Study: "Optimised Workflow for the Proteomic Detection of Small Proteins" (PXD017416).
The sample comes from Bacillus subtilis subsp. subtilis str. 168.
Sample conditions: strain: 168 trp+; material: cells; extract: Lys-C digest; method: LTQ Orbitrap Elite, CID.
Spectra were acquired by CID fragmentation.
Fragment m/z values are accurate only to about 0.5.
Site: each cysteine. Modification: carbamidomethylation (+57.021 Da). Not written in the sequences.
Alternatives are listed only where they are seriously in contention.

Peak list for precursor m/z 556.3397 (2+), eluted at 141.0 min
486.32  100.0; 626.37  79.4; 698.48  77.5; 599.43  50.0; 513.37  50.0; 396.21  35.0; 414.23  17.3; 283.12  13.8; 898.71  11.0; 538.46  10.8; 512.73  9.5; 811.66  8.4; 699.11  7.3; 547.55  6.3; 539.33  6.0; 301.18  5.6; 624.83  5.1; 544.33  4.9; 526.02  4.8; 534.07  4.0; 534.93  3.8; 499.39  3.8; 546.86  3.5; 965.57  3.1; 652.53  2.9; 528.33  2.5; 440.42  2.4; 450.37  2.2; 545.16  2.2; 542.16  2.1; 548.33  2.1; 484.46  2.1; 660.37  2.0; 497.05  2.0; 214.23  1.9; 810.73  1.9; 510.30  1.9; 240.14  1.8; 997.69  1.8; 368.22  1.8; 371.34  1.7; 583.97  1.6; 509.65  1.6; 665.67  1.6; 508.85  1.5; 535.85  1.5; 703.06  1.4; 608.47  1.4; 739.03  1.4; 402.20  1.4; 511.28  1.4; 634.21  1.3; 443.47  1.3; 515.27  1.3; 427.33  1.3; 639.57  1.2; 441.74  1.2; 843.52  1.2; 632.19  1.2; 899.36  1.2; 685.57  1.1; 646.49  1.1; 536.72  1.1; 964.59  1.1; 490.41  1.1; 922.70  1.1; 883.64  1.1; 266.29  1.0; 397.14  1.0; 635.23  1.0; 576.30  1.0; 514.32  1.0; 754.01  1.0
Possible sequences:
1) [Carbamyl]-AVSLVLPELK [probable]
Modified residues: carbamylation on the N-terminus | Bond coverage: 7 of 9 | Protein match: Glyceraldehyde-3-phosphate dehydrogenase 1 (gapA, P09124) | Location: 215-224 | Organism: Bacillus subtilis
Annotation: 486.32 [y(4)], 599.43 [y(5)], 698.48 [y(6)], 811.66 [y(7)], 898.71 [y(8)], 499.39 [y(9)^2], 301.18 [b(3)], 414.23 [b(4)], 513.37 [b(5)], 626.37 [b(6)], 965.57 [b(9)], 283.12 [b(3)-H2O], 396.21 [b(4)-H2O], 547.55 [prec-H2O^2], 397.14 [b(4)-H2O M+1], 514.32 [b(5) M+1]